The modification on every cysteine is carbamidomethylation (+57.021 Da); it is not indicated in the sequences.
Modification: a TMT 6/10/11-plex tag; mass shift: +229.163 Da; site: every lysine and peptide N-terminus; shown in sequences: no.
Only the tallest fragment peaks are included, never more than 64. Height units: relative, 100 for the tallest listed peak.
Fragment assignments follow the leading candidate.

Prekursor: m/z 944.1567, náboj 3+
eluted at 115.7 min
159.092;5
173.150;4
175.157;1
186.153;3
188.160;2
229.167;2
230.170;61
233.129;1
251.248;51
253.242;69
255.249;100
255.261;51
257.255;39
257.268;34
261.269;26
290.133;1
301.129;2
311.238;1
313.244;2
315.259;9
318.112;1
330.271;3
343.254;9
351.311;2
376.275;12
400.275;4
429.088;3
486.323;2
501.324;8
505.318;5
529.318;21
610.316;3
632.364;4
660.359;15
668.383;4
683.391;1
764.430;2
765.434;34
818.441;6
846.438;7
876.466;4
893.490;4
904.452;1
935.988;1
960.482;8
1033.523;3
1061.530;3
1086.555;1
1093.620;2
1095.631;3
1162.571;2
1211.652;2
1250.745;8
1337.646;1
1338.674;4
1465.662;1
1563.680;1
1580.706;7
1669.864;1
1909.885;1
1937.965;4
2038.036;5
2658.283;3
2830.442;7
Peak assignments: 159.092 (imm. W), 230.170 (tag ion), 290.133 (internal TTS), 315.259 (a1), 318.112 (internal GEM), 343.254 (b1), 376.275 (y1), 400.275 (b2), 501.324 (a3), 505.318 (y2), 529.318 (b3), 632.364 (a4), 660.359 (b4), 668.383 (y3), 683.391 (y7^2+), 765.434 (y4), 818.441 (a5), 846.438 (b5), 876.466 (y5-NH3), 893.490 (y5), 935.988 (y12^2+), 960.482 (b6), 1033.523 (b14^2+), 1061.530 (b7), 1162.571 (b8), 1250.745 (y6), 1563.680 (b12-NH3), 1580.706 (b12), 1937.965 (b13), 2830.442 (parent)
Rank 1: LGEMWNTTSSEDKQPYEK [0.99]
Chemical formula: C116[13C]12H199N26[15N]3O40S
Theoretical neutral mass: 2829.4463 Da
Matched intensity: 38%
Bonds covered: 15 of 17
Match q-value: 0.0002
Protein: High mobility group protein B1-like (A0A3Q2CZM1)
Location: 128-145
Protein's organism: Cyprinodon variegatus

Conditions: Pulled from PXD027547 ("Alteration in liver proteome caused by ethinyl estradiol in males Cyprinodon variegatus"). The biological source of the sample is Cyprinodon variegatus. The sample was digested using trypsin. Data acquired on LTQ Orbitrap Elite.